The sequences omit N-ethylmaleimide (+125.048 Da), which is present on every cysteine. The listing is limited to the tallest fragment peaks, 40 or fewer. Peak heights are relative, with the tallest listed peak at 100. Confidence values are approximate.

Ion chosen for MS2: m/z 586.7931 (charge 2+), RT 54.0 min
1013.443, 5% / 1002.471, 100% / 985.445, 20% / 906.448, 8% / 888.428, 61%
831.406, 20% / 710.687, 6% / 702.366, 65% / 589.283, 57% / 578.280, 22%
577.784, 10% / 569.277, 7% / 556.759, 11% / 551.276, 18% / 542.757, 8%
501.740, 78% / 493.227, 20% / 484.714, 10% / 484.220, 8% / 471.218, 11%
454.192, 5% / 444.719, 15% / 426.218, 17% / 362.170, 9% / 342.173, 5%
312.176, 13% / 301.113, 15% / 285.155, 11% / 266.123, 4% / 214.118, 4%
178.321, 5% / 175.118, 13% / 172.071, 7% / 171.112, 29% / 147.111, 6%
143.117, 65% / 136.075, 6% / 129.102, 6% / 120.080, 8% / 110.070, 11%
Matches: {"AVNGEIYNHR": "almost certain"}
Modifications: none
Explained intensity: 88%
Cleavages seen: 9 of 9
Measured neutral mass: 1171.572 Da
Termini: one end was not made by the enzyme
Assigned peaks: 175.118 y1; 312.176 y2; 426.218 y3; 589.283 y4; 702.366 y5; 831.406 y6; 888.428 y7; 444.719 y7 2+; 1002.471 y8; 501.740 y8 2+; 551.276 y9 2+; 171.112 b2; 285.155 b3; 342.173 b4; 471.218 b5; 985.445 y8-NH3; 493.227 y8-NH3 2+; 542.757 y9-NH3 2+; 454.192 b5-NH3; 143.117 a2; 577.784 p-H2O 2+; 578.280 p-NH3 2+; 172.071 int. NG; 214.118 int. VN; 301.113 int. NGE; 110.070 Imm-H; 136.075 Imm-Y

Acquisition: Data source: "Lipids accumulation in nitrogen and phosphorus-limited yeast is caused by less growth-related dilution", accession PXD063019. Organisms in this study: Yarrowia lipolytica and Rhodotorula toruloides. Experimental condition: strain: IFO0880; material: cells; method: label-free data-dependent acquisition, Orbitrap Fusion Lumos. The protein sample was treated with trypsin for digestion. The method of fragmentation was HCD.